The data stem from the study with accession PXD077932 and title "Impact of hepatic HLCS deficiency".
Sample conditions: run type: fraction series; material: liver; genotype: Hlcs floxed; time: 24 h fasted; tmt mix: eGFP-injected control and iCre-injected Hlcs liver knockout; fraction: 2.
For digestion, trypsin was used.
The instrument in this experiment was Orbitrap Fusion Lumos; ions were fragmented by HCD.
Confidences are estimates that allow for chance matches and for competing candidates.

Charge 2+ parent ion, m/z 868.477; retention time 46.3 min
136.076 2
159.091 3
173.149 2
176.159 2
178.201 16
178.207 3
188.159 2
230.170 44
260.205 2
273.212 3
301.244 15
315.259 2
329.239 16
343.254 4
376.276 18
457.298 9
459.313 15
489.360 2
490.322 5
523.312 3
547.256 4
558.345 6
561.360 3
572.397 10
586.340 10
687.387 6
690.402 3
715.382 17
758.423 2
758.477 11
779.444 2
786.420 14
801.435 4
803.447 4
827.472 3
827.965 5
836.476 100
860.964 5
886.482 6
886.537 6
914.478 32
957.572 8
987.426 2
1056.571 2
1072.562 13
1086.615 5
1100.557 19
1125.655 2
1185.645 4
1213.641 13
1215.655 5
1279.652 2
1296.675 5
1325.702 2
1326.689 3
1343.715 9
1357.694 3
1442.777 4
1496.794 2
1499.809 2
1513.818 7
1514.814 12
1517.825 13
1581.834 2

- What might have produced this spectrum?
  [TMT6plex]-VQEEAQWLM[Oxidation]K[TMT6plex] - almost certain, 99%

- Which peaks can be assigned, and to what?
  y1 at 376.276; y2 at 523.312; y8 at 1279.652; b1 at 329.239; b2 at 457.298; b3 at 586.340; b4 at 715.382; b5 at 786.420; b6 at 914.478; b7 at 1100.557; b8 at 1213.641; y2-CH4SO at 459.313; y3-CH4SO at 572.397; y4-CH4SO at 758.477; y5-CH4SO at 886.537; y6-CH4SO at 957.572; y7-CH4SO at 1086.615; y8-CH4SO at 1215.655; y9-CH4SO at 1343.715; b9-CH4SO at 1296.675; a1 at 301.244; a3 at 558.345; a4 at 687.387; a5 at 758.423; a6 at 886.482; a7 at 1072.562; a8 at 1185.645; p-CH4SO(2+) at 836.476; Imm-W at 159.091; cleaved tag at 230.170

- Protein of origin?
  Cytochrome P450 2C40 (Cyp2c40, P56657), residues 145 to 154 (other genes whose proteins hold it: 3).

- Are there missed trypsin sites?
  There are none.